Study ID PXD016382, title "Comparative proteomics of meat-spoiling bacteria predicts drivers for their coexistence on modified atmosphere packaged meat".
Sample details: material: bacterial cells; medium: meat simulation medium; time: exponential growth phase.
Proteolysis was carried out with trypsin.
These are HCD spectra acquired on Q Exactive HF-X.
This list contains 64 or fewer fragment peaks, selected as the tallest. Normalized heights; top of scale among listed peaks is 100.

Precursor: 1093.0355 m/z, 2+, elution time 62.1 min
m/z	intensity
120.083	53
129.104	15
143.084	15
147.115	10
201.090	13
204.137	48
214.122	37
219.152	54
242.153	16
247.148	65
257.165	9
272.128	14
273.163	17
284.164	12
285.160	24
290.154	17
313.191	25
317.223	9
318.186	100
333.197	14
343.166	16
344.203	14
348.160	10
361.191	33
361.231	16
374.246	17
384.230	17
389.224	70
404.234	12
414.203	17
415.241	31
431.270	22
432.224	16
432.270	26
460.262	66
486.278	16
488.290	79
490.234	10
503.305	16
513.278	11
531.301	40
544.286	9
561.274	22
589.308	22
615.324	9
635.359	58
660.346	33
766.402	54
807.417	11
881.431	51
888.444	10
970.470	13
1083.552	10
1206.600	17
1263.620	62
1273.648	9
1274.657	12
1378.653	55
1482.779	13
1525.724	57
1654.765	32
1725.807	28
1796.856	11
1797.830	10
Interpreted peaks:
- y(1) +K, 147.115
- y(2) +G, 204.137
- y(3) +I, 317.223
- y(4) +G, 374.246
- y(5) +G, 431.270
- y(6) +G, 488.290
- y(7) +F, 635.359
- y(8) +M, 766.402
- y(9) +D, 881.431
- y(12) +DPI, 1206.600
- y(13) +G, 1263.620
- y(14) +D, 1378.653
- y(15) +F, 1525.724
- y(16) +E, 1654.765
- y(17) +A, 1725.807
- y(18) +A, 1796.856
- b(2) +FV, 247.148
- b(3) +A, 318.186
- b(4) +A, 389.224
- b(5) +A, 460.262
- b(6) +A, 531.301
- b(7) +E, 660.346
- b(8) +F, 807.417
- y(1)-H2O, 129.104
- a(2), 219.152
- a(4), 361.231
- a(5), 432.270
- a(6), 503.305
- internal AA, 143.084
- internal AE, 201.090
- internal AAA, 214.122
- internal VAA, 242.153
- internal AAE, 272.128
- internal AAAA, 285.160
- internal VAAA, 313.191
- internal AAAE, 343.166
- internal AEF, 348.160
- Imm-F, 120.083
Putative peptide: FVAAAAEFDGDPIDMFGGGIGK
Chance of being right: 99%
PTMs: none | Chemical formula: C99H145N23O31S | Monoisotopic mass: 2184.0198 Da | Mass error: +16.8 ppm | Share of listed intensity explained: 78% | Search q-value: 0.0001